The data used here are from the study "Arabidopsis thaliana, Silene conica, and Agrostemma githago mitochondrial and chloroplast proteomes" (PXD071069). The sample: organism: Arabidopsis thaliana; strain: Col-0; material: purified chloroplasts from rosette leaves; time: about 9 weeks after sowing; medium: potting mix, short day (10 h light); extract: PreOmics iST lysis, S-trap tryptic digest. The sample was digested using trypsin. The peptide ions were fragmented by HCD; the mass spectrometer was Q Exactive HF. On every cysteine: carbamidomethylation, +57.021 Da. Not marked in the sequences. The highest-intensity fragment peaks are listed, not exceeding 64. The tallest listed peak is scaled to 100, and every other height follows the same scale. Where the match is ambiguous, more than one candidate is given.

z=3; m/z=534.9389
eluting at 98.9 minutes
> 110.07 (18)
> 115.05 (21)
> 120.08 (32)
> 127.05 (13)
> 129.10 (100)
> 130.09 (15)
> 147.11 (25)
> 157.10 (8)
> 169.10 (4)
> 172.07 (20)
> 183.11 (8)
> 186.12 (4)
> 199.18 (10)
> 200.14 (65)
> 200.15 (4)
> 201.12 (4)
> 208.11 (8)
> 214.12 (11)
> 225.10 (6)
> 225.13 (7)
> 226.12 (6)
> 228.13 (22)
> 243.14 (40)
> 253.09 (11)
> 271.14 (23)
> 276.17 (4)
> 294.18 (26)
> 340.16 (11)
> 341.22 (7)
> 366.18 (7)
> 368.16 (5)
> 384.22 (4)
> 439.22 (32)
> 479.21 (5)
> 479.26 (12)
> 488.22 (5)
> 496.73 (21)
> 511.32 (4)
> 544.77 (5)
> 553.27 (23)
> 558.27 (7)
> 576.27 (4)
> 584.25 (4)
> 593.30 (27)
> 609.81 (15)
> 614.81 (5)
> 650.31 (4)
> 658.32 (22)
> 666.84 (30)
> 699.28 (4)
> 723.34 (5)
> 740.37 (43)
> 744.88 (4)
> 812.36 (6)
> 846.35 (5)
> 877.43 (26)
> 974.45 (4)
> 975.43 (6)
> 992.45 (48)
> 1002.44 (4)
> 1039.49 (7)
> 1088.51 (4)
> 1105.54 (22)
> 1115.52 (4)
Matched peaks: [(147.11, "y1"), (294.18, "y2"), (479.26, "y4"), (593.30, "y5"), (740.37, "y6"), (877.43, "y7"), (439.22, "y7^2+"), (992.45, "y8"), (496.73, "y8^2+"), (1105.54, "y9"), (553.27, "y9^2+"), (609.81, "y10^2+"), (666.84, "y11^2+"), (744.88, "y13^2+"), (115.05, "b2"), (172.07, "b3"), (271.14, "b4"), (129.10, "y1-H2O"), (130.09, "y1-NH3"), (276.17, "y2-H2O"), (576.27, "y5-NH3"), (723.34, "y6-NH3"), (974.45, "y8-H2O"), (975.43, "y8-NH3"), (488.22, "y8-NH3^2+"), (1088.51, "y9-NH3"), (658.32, "y11-NH3^2+"), (368.16, "b5-NH3"), (243.14, "a4"), (157.10, "GV internal"), (186.12, "VN-CO internal"), (200.14, "NL-CO internal"), (214.12, "VN internal"), (225.10, "DH-CO internal"), (228.13, "NL internal"), (253.09, "DH internal"), (341.22, "NLI internal"), (366.18, "IDH internal"), (384.22, "GVNL internal"), (110.07, "H immonium"), (120.08, "F immonium")]
Matches: {"GGGVNLIDHFNGQFK": "high"}
Modified residues: none
Share of listed intensity explained: 86%
Bond coverage: 12 of 14
Precursor neutral mass: 1601.795 Da
Residues whose order the peaks leave open: G12-Q13